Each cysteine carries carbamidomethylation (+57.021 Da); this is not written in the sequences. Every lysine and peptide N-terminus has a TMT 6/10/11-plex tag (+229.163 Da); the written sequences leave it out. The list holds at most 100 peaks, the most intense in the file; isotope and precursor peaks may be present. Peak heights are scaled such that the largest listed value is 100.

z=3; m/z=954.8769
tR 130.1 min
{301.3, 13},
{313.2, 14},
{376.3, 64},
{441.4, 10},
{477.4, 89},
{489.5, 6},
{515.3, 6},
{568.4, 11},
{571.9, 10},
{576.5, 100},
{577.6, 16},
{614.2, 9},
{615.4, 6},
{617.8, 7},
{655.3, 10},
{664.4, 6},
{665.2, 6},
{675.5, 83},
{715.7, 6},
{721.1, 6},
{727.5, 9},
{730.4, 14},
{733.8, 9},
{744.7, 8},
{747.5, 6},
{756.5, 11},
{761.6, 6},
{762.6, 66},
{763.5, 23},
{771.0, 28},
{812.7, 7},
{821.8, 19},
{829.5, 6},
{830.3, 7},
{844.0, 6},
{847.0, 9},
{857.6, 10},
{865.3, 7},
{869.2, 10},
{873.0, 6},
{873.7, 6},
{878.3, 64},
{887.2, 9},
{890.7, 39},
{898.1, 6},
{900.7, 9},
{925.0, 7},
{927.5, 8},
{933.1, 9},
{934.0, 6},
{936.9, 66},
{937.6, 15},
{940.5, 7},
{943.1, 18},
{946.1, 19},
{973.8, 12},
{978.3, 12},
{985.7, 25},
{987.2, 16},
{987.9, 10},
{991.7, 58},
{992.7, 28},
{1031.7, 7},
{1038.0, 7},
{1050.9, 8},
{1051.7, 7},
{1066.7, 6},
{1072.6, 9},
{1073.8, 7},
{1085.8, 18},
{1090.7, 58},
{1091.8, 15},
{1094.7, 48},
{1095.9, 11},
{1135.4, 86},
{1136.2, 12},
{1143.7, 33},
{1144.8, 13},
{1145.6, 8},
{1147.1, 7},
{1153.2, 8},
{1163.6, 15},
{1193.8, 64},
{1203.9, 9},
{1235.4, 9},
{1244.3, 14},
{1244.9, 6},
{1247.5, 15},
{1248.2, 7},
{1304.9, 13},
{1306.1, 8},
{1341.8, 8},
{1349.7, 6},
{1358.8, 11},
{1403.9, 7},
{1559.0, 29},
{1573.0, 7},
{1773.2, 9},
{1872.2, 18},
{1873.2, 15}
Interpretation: APGLSTTGASASQTVTLVTQSVVTK
Conf.: firm
Runners-up: n/a
Elemental formula: C118[13C]8H218N30[15N]2O42 | Precursor mass error: -0.9 ppm | Share of listed intensity explained: 74% | Order taken from the database: P2-L4, S5-T6, G8-A9, S12-Q13
Ions assigned: 301.3 (b1), 376.3 (y1), 477.4 (y2), 568.4 (b4), 576.5 (y3), 577.6 (y3 isotope), 675.5 (y4), 730.4 (b14 2+), 756.5 (b6), 762.6 (y5), 763.5 (y5 isotope), 771.0 (b15-H2O 2+), 821.8 (b16-H2O 2+), 857.6 (b7), 873.7 (y6-NH3), 878.3 (b17-H2O 2+), 887.2 (b17 2+ or y15-H2O 2+), 890.7 (y6), 936.9 (b18 2+), 978.3 (b19-H2O 2+), 985.7 (b9), 987.2 (b19 2+), 991.7 (y7), 992.7 (y7 isotope), 1072.6 (b10), 1085.8 (b21-H2O 2+), 1090.7 (y8), 1091.8 (y8 isotope), 1094.7 (b21 2+), 1135.4 (b22-H2O 2+), 1143.7 (b11), 1144.8 (b11 isotope), 1193.8 (b23 2+), 1203.9 (y9), 1235.4 (b24-H2O 2+), 1244.3 (b24 2+), 1304.9 (y10), 1306.1 (y10 isotope), 1341.8 (b13-NH3), 1358.8 (b13), 1403.9 (y11), 1559.0 (b15), 1773.2 (b17 or y15-H2O), 1872.2 (b18), 1873.2 (b18 isotope)

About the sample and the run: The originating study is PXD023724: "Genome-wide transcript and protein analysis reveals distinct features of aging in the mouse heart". The origin of the sample is Mus musculus. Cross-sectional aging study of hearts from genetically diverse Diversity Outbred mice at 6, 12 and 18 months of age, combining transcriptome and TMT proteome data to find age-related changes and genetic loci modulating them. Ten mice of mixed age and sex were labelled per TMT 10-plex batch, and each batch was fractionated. The sample: strain: Diversity Outbred; material: heart; mixed in run: 10 mice of ages 6, 12 and 18 months, both sexes. For digestion, trypsin was used. Acquisition: CID on Orbitrap Fusion. The fragment scans are low resolution (about ±0.5 m/z).